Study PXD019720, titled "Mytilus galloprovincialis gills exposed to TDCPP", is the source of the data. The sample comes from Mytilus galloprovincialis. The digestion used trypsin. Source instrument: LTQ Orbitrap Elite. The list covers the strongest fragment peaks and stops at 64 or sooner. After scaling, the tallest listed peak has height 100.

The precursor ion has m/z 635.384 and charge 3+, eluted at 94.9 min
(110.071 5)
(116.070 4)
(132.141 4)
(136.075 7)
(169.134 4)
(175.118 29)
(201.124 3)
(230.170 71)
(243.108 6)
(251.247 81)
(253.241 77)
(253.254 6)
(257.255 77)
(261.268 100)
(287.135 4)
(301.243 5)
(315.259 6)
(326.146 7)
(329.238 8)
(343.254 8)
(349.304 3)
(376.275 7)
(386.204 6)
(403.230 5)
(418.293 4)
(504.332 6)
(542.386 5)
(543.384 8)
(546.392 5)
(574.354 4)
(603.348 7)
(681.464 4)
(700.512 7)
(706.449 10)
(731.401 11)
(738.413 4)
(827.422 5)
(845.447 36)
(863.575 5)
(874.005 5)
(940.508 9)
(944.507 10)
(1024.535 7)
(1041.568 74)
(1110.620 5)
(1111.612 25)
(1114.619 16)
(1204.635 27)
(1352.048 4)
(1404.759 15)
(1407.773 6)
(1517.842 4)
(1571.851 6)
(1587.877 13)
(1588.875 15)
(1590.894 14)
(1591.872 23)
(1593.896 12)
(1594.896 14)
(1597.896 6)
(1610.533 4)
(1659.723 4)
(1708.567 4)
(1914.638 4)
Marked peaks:
136.075	immonium Y
175.118	y1
230.170	intact tag
287.135	y2-NH3
315.259	a1
343.254	b1
386.204	y3-NH3
403.230	y3
603.348	y5
700.512	b2
731.401	y6
845.447	y7
863.575	b3
944.507	y8
1024.535	y9-NH3
1041.568	y9
1204.635	y10
Ranking:
1) (+229.16)-LK(+229.16)YPVNQTVVER, almost certain
Calculated monoisotopic mass: 1903.1297 Da
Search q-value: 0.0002
Source protein: Phosphoinositide phospholipase C (MGAL_10B076916, A0A8B6EKP0)
Location: 647-658
Measured neutral mass: 1903.130 Da